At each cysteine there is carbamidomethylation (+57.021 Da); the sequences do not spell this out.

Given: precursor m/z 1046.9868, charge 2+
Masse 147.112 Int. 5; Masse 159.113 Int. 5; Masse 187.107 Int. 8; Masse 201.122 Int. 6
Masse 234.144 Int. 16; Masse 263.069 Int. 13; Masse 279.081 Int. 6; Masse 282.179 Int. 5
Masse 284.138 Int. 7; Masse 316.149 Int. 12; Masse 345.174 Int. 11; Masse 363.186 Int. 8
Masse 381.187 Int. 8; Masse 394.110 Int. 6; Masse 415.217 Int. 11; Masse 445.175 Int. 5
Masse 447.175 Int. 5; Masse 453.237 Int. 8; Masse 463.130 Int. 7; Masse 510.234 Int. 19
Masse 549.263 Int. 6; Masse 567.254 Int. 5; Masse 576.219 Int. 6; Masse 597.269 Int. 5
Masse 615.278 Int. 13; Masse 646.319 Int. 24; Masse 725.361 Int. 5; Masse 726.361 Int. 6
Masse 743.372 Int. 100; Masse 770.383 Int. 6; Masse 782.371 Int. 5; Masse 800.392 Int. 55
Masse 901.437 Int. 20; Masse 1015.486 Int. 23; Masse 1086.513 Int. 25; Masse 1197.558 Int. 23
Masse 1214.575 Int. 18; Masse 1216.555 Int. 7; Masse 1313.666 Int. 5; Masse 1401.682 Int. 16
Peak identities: 147.112: y1; 234.144: y2; 363.186: y3; 549.263: y4; 646.319: y5; 743.372: y6; 800.392: y7; 901.437: y8; 1015.486: y9; 1086.513: y10; 1214.575: y11; 187.107: b2; 415.217: b4; 345.174: y3-H2O; 725.361: y6-H2O; 782.371: y7-H2O; 1197.558: y11-NH3; 282.179: b3-H2O; 159.113: a2; 201.122: internal SL; 279.081: internal MM(+15.99); 284.138: internal PW; 316.149: internal SLD; 394.110: internal DMM(+15.99); 510.234: internal PPWE; 597.269: internal PPWES
Sequence: VSLDMM(+15.99)SVQANTGPPWESK
ID confidence: 65%
Other possibilities: VSLDM(+15.99)MSVQANTGPPWESK [30%]
The fragments leave the site open.
Precursor neutral mass: 2091.959 Da

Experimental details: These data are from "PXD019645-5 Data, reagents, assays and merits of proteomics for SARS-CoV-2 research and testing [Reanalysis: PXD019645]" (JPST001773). For digestion, trypsin was used. The instrument in this experiment was Orbitrap Fusion Lumos.